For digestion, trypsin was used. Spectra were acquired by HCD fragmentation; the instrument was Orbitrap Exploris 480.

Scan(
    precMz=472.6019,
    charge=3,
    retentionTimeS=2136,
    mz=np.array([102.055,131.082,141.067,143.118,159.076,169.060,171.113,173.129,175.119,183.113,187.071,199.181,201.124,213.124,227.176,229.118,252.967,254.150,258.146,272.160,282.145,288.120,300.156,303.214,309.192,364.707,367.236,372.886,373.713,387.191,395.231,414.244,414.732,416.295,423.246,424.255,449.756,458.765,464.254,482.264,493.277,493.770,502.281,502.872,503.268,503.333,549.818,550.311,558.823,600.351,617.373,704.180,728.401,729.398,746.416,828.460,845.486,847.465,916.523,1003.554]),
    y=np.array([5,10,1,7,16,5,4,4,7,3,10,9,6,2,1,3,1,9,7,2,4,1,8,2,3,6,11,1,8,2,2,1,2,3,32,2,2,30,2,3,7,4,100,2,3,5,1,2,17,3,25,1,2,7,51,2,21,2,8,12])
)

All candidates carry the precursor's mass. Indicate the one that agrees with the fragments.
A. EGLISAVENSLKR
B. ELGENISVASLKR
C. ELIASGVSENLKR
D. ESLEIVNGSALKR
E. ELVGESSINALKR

Pick A, EGLISAVENSLKR. Matching b and y ions: 17 for A, 6 for B, 7 for C, 4 for D and 3 for E.

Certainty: 99%
Fragment assignments:
- a1, 102.06
- internal-GL-28, 143.12
- a2, 159.08
- b2-18, 169.06
- internal-GL, 171.11
- internal-IS-28, 173.13
- y1, 175.12
- internal-IS-18, 183.11
- b2, 187.07
- internal-LI-28, 199.18
- internal-IS, 201.12
- internal-LI, 227.18
- internal-VE, 229.12
- internal-SAV, 258.15
- a3, 272.16
- b3-18, 282.15
- b3, 300.16
- y2, 303.21
- y5(2+), 309.19
- y6-18(2+), 364.71
- y10(3+), 372.89
- y6(2+), 373.71
- internal-SAVE, 387.19
- b4-18, 395.23
- y7-18(2+), 414.24
- y7-17(2+), 414.73
- y3, 416.30
- y7(2+), 423.25
- y8-18(2+), 449.76
- y8(2+), 458.77
- b5-18, 482.26
- y9-18(2+), 493.28
- y9-17(2+), 493.77
- y9(2+), 502.28
- y4, 503.33
- y10-18(2+), 549.82
- y10-17(2+), 550.31
- y10(2+), 558.82
- y5-17, 600.35
- y5, 617.37
- y6-18, 728.40
- y6, 746.42
- y7-17, 828.46
- y7, 845.49
- y8, 916.52
- y9, 1003.55